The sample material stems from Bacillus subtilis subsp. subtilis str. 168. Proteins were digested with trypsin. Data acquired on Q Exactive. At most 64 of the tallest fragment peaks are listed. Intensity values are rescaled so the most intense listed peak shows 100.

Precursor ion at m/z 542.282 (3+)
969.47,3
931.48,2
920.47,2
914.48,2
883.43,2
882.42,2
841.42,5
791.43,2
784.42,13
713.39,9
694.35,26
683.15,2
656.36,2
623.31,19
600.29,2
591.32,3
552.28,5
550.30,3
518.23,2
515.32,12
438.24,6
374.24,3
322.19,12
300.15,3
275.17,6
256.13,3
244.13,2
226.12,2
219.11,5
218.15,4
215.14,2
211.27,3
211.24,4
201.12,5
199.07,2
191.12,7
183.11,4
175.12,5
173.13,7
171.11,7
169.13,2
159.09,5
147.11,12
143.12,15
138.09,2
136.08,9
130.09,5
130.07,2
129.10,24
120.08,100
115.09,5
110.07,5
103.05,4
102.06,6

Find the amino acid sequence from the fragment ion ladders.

The precursor m/z of 542.282 at charge 3+ translates to a neutral mass of 1623.824 Da.

y fragments, read from the C-terminus, starting with one water and one proton (19.018):
y1 147.11: +128.09 = K
y2 218.15: +71.04 = A
y3 275.17: +57.02 = G
y4 438.24: +163.07 = Y
y5 552.28: +114.04 = N
y6 623.31: +71.03 = A
y7 694.35: +71.04 = A
y8 841.42: +147.07 = F
y(n) 969.47: +128.05 = a gap consistent with Q, or A + G
MH+ - last y ion: 655.36 = a stretch that the mass alone does not identify

b fragments, read from the N-terminus, starting with one proton (1.007):
b2 244.13: +243.12 = a gap consistent with D + K, or R + S
b(n) 656.36: +412.23 = a stretch that the mass alone does not identify
b(n) 713.39: +57.03 = G
b(n) 784.42: +71.03 = A
b(n) 931.48: +147.06 = F

Result: (243.12 Da)(412.23 Da)GAFAANYGAK, incomplete where a mass is shown.

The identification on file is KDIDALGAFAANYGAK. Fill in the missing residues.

Gap 243.12 -> KD (243.122)
Gap 412.23 -> IDAL (412.232)
Calculated mass 1623.826 Da; observed 1623.824 Da.

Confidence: firm
Peak identities: imm F 120.08; y1-H2O 129.10; y1-NH3 130.09; imm Y 136.08; y3^2+ 138.09; int. LG-CO 143.12; y1 147.11; int. LG 171.11; int. AF-CO 191.12; y2-NH3 201.12; y2 218.15; int. AF 219.11; b2-H2O 226.12; b2 244.13; y3 275.17; int. IDA 300.15; y4 438.24; y5 552.28; y6 623.31; b6 656.36; y7 694.35; b7 713.39; b8 784.42; y8 841.42; b9 931.48; y10 969.47